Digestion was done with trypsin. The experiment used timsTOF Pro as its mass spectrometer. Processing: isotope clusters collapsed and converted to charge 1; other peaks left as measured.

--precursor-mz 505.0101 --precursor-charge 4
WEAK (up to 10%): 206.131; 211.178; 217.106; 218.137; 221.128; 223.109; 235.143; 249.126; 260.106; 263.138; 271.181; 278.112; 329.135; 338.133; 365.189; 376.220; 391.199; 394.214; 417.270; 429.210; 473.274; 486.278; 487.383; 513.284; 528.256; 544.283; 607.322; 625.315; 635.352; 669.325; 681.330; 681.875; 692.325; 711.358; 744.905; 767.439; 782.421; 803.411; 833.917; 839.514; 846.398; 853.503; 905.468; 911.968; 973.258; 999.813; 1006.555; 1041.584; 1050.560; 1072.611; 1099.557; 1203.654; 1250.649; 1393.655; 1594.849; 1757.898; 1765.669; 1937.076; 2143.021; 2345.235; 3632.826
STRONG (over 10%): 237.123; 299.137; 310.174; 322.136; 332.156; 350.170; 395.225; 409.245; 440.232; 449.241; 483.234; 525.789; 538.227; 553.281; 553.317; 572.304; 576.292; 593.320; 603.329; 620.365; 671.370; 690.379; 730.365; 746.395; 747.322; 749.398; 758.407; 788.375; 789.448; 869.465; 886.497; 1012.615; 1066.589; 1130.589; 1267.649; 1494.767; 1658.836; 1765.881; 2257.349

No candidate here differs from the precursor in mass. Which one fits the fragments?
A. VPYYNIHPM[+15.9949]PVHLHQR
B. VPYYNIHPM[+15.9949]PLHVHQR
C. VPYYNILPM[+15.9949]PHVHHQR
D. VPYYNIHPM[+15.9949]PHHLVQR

(A)
The counts of b and y ions that match are 10 for A, 8 for B, 4 for C and 8 for D.

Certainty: 0.99
Annotation: internal NIH = 365.189, internal YNI = 391.199, y6++ = 395.225, y3+ = 440.232, internal YNIH = 528.256, internal PYYN = 538.227, y13+++ = 553.281, y4+ = 553.317, y5+ = 690.379, y6+ = 789.448, y7-NH3+ = 869.465, y7+ = 886.497, y9-CH4SO+ = 1066.589, y9+ = 1130.589, y10+ = 1267.649, y12+ = 1494.767